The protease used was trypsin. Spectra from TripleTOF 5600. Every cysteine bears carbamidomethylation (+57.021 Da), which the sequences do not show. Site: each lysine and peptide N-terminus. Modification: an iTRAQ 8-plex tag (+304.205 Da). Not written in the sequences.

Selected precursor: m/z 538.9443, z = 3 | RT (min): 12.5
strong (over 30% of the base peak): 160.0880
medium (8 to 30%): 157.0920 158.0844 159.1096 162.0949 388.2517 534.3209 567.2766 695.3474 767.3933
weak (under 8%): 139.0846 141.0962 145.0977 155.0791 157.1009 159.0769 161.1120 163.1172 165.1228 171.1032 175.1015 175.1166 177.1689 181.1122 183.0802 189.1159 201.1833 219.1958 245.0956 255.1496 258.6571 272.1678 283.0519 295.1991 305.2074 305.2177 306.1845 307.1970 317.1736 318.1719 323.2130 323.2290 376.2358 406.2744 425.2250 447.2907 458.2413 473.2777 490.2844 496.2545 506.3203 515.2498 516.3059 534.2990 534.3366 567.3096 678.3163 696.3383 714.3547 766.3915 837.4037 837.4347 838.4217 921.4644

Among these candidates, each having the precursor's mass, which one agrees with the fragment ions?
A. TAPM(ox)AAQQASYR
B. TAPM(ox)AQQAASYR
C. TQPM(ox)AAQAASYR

C
Matched b and y fragment ions: 2 for A, 3 for B and 6 for C.

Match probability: 99%
Explained peaks: 175.1166 y1, 496.2545 y4, 506.3203 a2, 516.3059 b2-H2O, 534.3209 b2, 678.3163 y6-NH3, 695.3474 y6, 766.3915 y7, 837.4347 y8